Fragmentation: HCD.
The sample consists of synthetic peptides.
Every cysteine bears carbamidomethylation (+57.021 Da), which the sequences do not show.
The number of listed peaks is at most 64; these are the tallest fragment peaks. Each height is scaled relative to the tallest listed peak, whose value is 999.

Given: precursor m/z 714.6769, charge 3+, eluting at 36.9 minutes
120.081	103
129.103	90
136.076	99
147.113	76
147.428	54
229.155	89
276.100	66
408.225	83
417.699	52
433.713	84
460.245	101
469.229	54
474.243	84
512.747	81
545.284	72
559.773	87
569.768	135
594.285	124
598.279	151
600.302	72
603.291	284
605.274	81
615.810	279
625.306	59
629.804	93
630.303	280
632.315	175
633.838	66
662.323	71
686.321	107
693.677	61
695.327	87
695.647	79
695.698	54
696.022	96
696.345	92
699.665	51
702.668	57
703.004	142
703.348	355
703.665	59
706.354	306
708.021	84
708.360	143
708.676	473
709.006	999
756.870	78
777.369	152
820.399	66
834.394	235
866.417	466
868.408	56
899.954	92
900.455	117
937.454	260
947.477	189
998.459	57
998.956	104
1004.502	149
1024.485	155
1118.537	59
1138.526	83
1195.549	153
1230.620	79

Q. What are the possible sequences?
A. GMRDAVFGLGNSAYASHFNK (prob. 99%)

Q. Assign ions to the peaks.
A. 709.006 is precursor-NH3+++ | 708.676 is precursor-H2O+++ | 866.417 is y7+ | 703.348 is y6+ | 603.291 is b12++ | 630.303 is b6+ | 937.454 is y8+ | 834.394 is b8+ | 947.477 is b9+ | 632.315 is y5+ | 1024.485 is y9+ | 1195.549 is y11+ | 777.369 is b7+ | 598.279 is y11++ | 1004.502 is b10+ | 569.768 is y10++ | 594.285 is b12-H2O++ | 686.321 is y6-NH3+ | 998.956 is b19++ 13C | 120.081 is F immonium | 136.076 is Y immonium | 629.804 is b13-H2O++ | 129.103 is y1-H2O+ | 559.773 is b11++ | 433.713 is y7++ | 474.243 is b9++ | 408.225 is y3+ | 1138.526 is y10+ | 512.747 is y9++ | 756.870 is y14++ | 147.113 is y1+ | 545.284 is y4+ | 1118.537 is b11+ | 998.459 is b19++ | 469.229 is y8++ | 417.699 is b8++

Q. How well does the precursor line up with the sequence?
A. Against the calculated m/z of 714.6777, the error is -1.1 ppm.

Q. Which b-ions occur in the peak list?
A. b6, b7, b8, b9, b10, b11, b12 and b19.

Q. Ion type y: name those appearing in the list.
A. y1, y3, y4, y5, y6, y7, y8, y9, y10, y11 and y14.